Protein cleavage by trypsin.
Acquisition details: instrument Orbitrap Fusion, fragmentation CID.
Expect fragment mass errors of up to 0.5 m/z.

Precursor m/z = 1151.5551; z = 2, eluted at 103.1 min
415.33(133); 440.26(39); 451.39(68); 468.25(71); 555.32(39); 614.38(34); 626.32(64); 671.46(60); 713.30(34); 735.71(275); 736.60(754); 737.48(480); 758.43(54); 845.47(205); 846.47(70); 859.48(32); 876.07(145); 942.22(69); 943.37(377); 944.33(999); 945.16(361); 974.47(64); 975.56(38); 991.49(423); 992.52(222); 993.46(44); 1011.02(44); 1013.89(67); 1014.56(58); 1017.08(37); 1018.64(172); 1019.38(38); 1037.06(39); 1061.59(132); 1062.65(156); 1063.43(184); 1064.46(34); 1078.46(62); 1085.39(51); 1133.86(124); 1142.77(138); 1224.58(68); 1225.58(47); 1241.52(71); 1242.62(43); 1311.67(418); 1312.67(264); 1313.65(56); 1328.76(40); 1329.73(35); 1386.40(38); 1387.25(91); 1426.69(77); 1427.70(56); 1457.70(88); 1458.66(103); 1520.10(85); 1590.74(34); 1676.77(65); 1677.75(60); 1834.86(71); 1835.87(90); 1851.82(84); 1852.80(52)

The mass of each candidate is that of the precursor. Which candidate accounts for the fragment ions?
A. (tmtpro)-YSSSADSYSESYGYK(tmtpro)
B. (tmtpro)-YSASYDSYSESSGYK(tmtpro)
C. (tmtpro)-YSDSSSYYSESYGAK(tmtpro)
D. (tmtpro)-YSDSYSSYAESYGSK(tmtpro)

B fits best. b and y ion matches: 8 for A, 23 for B, 6 for C and 10 for D.

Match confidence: secure
Matched peaks: 451.39: y1; 614.38: y2; 671.46: y3; 758.43: y4; 845.47: y5; 1061.59: y7; 1311.67: y9; 1426.69: y10; 1676.77: y12; 1834.86: y14; 468.25: b1; 555.32: b2; 626.32: b3; 713.30: b4; 991.49: b6; 1078.46: b7; 1241.52: b8; 1328.76: b9; 1457.70: b10; 1851.82: b14; 859.48: b5-NH3; 440.26: a1; 1142.77: p-H2O++; 846.47: y5 13C; 992.52: b6 13C; 1242.62: b8 13C; 1312.67: y9 13C; 1329.73: b9 13C; 1427.70: y10 13C; 1677.75: y12 13C; 1835.87: y14 13C; 1852.80: b14 13C